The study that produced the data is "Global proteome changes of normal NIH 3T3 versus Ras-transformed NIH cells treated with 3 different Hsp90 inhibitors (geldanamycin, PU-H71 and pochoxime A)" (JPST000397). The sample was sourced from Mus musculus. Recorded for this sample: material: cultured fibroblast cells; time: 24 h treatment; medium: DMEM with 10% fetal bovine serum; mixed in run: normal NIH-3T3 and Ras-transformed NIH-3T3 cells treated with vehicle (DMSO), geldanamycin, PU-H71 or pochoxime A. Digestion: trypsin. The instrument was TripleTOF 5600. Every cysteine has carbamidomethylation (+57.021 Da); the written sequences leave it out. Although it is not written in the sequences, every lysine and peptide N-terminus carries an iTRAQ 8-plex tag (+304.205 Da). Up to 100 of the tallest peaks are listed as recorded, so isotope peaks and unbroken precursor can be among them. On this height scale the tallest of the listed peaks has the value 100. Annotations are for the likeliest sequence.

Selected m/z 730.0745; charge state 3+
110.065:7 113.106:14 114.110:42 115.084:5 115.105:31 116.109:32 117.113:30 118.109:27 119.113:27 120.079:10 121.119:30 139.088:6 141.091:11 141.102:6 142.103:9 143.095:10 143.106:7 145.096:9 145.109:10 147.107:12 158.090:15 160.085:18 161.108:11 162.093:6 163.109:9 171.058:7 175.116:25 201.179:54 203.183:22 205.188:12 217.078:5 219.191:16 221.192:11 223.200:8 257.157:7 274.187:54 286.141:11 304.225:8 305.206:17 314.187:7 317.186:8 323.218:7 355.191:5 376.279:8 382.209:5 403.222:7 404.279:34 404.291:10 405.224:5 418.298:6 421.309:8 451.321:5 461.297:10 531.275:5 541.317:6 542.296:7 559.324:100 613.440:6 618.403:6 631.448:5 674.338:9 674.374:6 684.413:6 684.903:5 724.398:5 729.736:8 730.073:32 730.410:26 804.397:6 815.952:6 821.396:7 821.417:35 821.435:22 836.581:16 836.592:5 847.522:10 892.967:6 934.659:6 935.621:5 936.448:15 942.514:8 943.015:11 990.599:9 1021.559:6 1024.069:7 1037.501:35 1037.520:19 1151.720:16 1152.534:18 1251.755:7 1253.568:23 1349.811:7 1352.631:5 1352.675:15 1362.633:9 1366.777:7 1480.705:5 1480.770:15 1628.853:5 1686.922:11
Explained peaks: y1 +R = 175.12; y2 +V = 274.19; y3 +E = 403.22; y5 +GV = 559.32; y6 +D = 674.34; y7 +F = 821.42; y8 +D = 936.45; y9 +T = 1037.50; y10 +D = 1152.53; y11 +T = 1253.57; y12 +V = 1352.63; y13++ +K = 892.97; b1 +V = 404.28; b2 +K = 836.58; b5 +VTD = 1151.72; b7++ +TD = 684.41; b10 +FDG = 1686.92; y1-NH3 = 158.09; y2-NH3 = 257.16; y5-H2O = 541.32; y5-NH3 = 542.30; y7-NH3 = 804.40; b7-H2O = 1349.81; precursor-NH3+++ = 724.40; precursor+++ = 730.07; internal-GVE = 286.14; reporter = 113.11; reporter = 114.11; reporter = 115.11; reporter = 116.11; reporter = 117.11; reporter = 118.11; reporter = 119.11; reporter = 121.12; precursor+++ iso1 = 730.41
Candidate: VKVTDTDFDGVEVR
Reliability: 99%
Lower-ranked matches: none
Monoisotopic mass: 2187.1997 Da; Error: +0.9 ppm; Bonds covered: 13 of 13; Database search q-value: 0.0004; Protein match: Neutral cholesterol ester hydrolase 1 (Nceh1, Q8BLF1); Neutral mass: 2187.202 Da; Order not fixed by the main ion series: none